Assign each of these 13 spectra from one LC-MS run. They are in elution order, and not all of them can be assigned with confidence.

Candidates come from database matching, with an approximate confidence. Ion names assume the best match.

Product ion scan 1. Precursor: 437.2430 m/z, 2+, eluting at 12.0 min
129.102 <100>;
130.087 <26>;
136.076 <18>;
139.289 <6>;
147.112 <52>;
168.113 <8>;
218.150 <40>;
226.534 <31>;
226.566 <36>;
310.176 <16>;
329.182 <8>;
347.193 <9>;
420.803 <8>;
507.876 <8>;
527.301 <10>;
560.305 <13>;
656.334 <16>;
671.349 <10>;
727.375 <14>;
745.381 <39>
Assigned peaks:
y(1) +K	147.112
y(2) +A	218.150
y(3) +E	347.193
y(6) +GGV	560.305
y(8) +GQ	745.381
b(6)	527.301
b(7) +E	656.334
b(8) +A	727.375
y(1)-18	129.102
y(1)-17	130.087
y(3)-18	329.182
b(2)-18	168.113
First choice: KGQGGVEAK
Estimated confidence: 0.99
Bonds covered: 5 of 8
Measured neutral mass: 872.471 Da

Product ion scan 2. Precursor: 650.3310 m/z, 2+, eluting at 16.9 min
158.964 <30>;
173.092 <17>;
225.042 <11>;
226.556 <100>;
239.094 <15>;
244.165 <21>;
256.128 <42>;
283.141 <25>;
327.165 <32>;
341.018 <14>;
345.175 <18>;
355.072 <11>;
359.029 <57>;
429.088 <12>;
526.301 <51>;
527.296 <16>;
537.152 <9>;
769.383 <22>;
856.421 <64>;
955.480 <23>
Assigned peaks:
y(2) +PK	244.165
y(5) +PAN	526.301
y(8) +GAD	769.383
y(9) +S	856.421
y(10) +V	955.480
b(2) +AT	173.092
b(4) +TA	345.175
b(3)-18	256.128
b(4)-18	327.165
int PAN	283.141
First choice: ATTAVSGADPANPK
Estimated confidence: 0.90
Bonds covered: 6 of 13
Measured neutral mass: 1298.647 Da

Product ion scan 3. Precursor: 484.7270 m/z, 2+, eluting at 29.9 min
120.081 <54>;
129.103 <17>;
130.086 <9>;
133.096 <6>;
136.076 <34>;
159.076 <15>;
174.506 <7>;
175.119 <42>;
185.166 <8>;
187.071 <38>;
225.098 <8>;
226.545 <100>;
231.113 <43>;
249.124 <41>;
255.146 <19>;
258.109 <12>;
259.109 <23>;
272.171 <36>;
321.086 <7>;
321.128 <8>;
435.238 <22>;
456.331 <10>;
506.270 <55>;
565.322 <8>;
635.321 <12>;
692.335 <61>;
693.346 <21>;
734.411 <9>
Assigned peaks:
y(1) +R	175.119
y(2) +P	272.171
y(3) +Y	435.238
y(4) +A	506.270
y(5) +E	635.321
y(6) +G	692.335
y(2)-17	255.146
b(2)-18	259.109
a(2)	249.124
int GE-28	159.076
int GE	187.071
int GEA	258.109
imm F	120.081
imm Y	136.076
First choice: EFGEAYPR
Estimated confidence: 0.99
Bonds covered: 6 of 7
Measured neutral mass: 967.439 Da

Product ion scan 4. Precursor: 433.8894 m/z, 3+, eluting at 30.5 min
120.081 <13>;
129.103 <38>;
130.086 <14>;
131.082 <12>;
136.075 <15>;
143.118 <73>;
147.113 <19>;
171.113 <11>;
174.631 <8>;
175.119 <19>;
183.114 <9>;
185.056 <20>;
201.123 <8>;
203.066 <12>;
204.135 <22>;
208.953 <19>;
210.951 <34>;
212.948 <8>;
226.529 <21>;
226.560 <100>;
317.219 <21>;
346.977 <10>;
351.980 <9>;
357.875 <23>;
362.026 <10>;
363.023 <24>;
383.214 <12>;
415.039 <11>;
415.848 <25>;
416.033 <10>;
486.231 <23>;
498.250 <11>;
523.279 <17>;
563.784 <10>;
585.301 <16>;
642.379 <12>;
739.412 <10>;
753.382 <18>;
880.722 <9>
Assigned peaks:
y(1) +K	147.113
y(2) +G	204.135
y(3) +L	317.219
b(4)	486.231
b(5) +V	585.301
y(1)-18	129.103
y(1)-17	130.086
a(2)	203.066
First choice: DDVRVPEGDLGK
Estimated confidence: 0.85
Bonds covered: 5 of 11
Measured neutral mass: 1298.646 Da

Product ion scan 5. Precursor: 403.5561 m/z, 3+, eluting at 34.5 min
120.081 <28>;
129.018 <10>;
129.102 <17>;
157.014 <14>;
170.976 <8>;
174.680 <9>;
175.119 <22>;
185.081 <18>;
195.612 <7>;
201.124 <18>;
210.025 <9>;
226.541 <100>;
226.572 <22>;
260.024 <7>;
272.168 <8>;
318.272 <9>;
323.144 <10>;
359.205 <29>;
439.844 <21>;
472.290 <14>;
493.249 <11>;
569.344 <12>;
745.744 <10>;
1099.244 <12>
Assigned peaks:
y(1) +R	175.119
y(2) +P	272.168
y(3) +S	359.205
y(4) +I	472.290
y(5) +P	569.344
b(3) +ANH	323.144
b(5) +VA	493.249
imm F	120.081
First choice: ANHVAFPISPR
Estimated confidence: 0.99
Bonds covered: 7 of 10
Measured neutral mass: 1207.646 Da

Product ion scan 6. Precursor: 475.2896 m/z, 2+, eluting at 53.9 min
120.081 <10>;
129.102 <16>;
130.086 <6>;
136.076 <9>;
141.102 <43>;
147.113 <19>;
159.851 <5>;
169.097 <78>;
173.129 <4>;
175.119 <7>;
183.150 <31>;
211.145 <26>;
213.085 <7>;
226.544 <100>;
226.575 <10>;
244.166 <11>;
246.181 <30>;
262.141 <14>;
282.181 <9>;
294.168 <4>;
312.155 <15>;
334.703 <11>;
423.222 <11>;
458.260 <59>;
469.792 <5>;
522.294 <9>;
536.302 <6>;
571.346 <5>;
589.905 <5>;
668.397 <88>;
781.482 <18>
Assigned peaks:
y(1) +K	147.113
y(2) +V	246.181
y(4) +PD	458.260
y(5) +L	571.346
y(6) +P	668.397
y(6)^2	334.703
y(7) +L	781.482
b(2) +AP	169.097
b(3) +L	282.181
y(1)-18	129.102
y(1)-17	130.086
a(2)	141.102
int PL-28	183.150
int PL	211.145
int PD	213.085
int PDV	312.155
int PLPD	423.222
int PLPDV	522.294
First choice: APLPLPDVK
Estimated confidence: 0.99
Bonds covered: 6 of 8
Measured neutral mass: 948.565 Da

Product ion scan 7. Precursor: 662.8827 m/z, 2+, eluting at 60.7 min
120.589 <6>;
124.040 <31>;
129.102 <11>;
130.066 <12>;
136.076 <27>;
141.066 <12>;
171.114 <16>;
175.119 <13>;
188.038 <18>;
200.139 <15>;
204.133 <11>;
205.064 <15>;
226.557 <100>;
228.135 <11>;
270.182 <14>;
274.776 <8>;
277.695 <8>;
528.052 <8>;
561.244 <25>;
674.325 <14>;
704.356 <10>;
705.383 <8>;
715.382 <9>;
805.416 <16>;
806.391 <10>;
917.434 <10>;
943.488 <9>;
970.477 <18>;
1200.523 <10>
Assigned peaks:
y(2) +GK	204.133
y(8)	715.382
b(2) +GL	171.114
b(3) +V	270.182
y(1)-18	129.102
First choice: GLVLNLNGPSGVGK
Estimated confidence: 0.90
Bonds covered: 4 of 13
Measured neutral mass: 1323.751 Da

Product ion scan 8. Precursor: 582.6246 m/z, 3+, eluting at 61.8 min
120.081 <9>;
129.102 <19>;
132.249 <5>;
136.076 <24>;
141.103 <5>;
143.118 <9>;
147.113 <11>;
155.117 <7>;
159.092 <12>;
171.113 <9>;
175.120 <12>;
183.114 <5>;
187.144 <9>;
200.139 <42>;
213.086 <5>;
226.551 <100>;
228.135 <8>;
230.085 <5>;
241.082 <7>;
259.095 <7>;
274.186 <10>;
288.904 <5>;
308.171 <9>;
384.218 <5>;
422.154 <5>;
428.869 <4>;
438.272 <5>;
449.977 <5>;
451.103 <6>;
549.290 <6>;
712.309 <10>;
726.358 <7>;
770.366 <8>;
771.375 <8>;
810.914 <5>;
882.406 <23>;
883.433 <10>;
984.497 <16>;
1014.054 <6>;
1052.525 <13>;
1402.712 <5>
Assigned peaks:
y(1) +K	147.113
y(6)	770.366
y(8) +TI	984.497
y(9)^2 +I	549.290
b(2) +NI	228.135
y(1)-18	129.102
a(2)	200.139
int EEY	422.154
imm Y	136.076
First choice: NIEEYITIHDEELK
Estimated confidence: 0.90
Bonds covered: 5 of 13
Measured neutral mass: 1744.852 Da

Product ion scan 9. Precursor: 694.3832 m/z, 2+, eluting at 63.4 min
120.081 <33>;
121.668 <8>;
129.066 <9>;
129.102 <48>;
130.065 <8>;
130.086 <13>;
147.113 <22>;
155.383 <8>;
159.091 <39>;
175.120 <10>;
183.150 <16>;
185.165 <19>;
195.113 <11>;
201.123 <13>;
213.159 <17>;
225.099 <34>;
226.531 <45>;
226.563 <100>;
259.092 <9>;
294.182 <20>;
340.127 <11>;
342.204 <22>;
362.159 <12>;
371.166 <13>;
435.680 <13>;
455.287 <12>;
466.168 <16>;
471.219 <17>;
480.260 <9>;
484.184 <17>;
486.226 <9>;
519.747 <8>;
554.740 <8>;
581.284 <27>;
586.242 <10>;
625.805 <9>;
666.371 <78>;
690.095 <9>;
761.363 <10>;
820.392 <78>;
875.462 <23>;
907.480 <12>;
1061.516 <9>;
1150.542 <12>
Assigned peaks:
y(1) +R	175.120
y(7)	820.392
b(2) +LV	213.159
b(3) +E	342.204
b(4) +L	455.287
a(2)	185.165
First choice: LVELIPGQYEAR
Estimated confidence: 0.90
Bonds covered: 5 of 11
Measured neutral mass: 1386.752 Da

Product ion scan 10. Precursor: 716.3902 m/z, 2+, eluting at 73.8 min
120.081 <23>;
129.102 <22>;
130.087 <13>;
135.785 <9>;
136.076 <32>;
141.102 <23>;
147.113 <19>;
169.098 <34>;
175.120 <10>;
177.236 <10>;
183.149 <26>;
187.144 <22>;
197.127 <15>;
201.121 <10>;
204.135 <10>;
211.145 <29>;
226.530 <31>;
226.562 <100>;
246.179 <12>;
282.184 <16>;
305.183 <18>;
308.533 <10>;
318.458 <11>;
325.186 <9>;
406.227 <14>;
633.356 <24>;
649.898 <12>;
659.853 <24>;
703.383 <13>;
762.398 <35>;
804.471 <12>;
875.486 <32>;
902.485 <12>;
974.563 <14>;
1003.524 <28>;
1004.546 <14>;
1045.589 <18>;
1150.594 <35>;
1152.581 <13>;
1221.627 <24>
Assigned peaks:
y(1) +K	147.113
y(2) +V	246.179
y(8)	902.485
y(9) +T	1003.524
y(10) +F	1150.594
y(11) +A	1221.627
y(12)^2 +P	659.853
b(2) +LP	211.145
b(3) +A	282.184
y(1)-18	129.102
y(1)-17	130.087
a(2)	183.149
imm F	120.081
First choice: LPAFTEDELAVVK
Estimated confidence: 0.99
Bonds covered: 7 of 12
Measured neutral mass: 1430.766 Da

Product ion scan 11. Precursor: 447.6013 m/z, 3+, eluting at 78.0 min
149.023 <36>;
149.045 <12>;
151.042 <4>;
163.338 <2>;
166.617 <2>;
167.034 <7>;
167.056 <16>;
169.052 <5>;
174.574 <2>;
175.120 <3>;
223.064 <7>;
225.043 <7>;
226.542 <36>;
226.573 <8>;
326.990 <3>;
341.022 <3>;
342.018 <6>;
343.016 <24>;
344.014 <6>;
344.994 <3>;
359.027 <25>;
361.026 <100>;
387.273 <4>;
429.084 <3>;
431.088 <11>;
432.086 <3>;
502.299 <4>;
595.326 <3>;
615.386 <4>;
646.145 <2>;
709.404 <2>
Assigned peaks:
y(1) +R	175.120
y(3) +LV	387.273
y(4) +D	502.299
y(5) +L	615.386
b(5)-18	595.326
First choice: EVDRLLLDLVR
Estimated confidence: 0.90
Bonds covered: 4 of 10
Measured neutral mass: 1339.782 Da

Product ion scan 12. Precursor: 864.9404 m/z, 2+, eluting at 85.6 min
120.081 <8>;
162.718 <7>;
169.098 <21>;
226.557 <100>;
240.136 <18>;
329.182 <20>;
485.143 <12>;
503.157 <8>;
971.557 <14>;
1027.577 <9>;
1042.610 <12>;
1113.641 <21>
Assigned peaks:
y(9)	971.557
y(10) +A	1042.610
y(11) +A	1113.641
b(5)	503.157
b(5)-18	485.143
int SGLA	329.182
First choice: (-17.03)-QC(+57.02)SSGLAATNNIAGLIR
Estimated confidence: 0.90
Bonds covered: 4 of 16
Measured neutral mass: 1727.866 Da

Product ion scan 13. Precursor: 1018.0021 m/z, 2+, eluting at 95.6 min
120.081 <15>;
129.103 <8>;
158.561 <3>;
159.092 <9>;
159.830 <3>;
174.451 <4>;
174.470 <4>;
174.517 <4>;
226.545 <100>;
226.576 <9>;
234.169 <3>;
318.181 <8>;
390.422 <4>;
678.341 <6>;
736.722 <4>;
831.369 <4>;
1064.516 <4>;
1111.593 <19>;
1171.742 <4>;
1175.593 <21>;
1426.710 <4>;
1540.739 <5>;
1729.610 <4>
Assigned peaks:
y(5)	678.341
y(10)	1175.593
b(3) +GIF	318.181
y(10)-64	1111.593
y(14)-64	1540.739
imm F	120.081
imm W	159.092
First choice: GIFLNDEAPALTDWAM(+15.99)VR
Estimated confidence: 0.60
Measured neutral mass: 2033.990 Da

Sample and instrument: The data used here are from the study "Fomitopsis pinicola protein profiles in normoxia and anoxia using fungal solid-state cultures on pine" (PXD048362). Sample source (organism): Fomitopsis pinicola. Shotgun proteomics compared the brown-rot fungus Fomitopsis pinicola grown in solid-state culture on pine wood under normoxia (air) and anoxia (nitrogen). The aim was to characterise the molecular changes, including wood-degrading enzymes, induced by each atmosphere. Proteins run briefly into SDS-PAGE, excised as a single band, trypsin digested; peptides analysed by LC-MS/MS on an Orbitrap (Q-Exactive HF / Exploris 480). Proteins were proteolysed with trypsin. Data were collected on Orbitrap Exploris 480.